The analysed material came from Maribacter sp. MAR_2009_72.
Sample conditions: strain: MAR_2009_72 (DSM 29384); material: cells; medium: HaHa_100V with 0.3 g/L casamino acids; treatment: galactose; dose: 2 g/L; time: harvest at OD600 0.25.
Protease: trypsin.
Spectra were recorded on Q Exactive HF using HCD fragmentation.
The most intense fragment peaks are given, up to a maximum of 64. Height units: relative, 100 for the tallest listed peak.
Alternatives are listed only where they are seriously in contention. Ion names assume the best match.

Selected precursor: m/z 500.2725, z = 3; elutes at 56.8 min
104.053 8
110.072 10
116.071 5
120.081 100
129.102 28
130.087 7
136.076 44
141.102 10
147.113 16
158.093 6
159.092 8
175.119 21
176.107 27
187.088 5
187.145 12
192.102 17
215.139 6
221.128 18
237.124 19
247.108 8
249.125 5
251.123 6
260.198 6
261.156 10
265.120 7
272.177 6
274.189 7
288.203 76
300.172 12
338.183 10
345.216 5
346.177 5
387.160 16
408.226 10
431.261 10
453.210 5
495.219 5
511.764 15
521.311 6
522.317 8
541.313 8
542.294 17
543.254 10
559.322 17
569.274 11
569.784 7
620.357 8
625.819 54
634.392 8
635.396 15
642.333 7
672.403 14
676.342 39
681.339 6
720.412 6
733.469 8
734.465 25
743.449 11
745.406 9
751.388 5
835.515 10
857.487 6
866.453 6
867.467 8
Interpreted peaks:
129.10 → y1-H2O
542.29 → y5-NH3
559.32 → y5
147.11 → y1
672.40 → y6
300.17 → b2
743.45 → y7
431.26 → y4
543.25 → b4
159.09 → immonium W
130.09 → y1-NH3
642.33 → b5
260.20 → y2
272.18 → a2
857.49 → y8
Leading candidate: LWENVNALQNGLK [very strong]
Modified residues: none | Chemical formula: C67H107N19O20 | Error: +1.1 ppm | Share of listed intensity explained: 19% | Backbone bonds with an ion: 9 of 12 | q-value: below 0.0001 | Residues the ladder does not order: L1-W2, E3-N4, N10-G11
Another precursor seems to contribute: YTVLLFGGK (2+, m/z 499.29): y3 261.16, b2 265.12, y4 408.23, y5 521.31, y6 634.39, y7 733.47